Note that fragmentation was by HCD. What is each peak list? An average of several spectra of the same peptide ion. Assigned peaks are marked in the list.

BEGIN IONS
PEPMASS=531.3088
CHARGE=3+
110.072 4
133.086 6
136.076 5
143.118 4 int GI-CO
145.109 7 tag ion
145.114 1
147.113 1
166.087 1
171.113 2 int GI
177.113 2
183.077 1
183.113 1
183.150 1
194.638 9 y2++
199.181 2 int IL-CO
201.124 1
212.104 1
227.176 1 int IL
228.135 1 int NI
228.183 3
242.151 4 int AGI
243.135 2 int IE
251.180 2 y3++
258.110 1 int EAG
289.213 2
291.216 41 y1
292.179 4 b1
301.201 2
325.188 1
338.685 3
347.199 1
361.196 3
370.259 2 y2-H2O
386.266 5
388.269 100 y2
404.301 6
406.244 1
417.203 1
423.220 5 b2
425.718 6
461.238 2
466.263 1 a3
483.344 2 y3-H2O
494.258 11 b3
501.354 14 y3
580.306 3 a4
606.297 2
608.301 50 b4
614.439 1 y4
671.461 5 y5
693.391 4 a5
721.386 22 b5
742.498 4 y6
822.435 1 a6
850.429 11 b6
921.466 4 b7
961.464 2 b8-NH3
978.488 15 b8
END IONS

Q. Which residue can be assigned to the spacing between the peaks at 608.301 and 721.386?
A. The spacing of 113.085 matches leucine or isoleucine (L/I), whose residue mass is 113.084.

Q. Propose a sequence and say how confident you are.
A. [+144.1021]-FMANIEAGILPK[+144.1021] (prob. 0.99)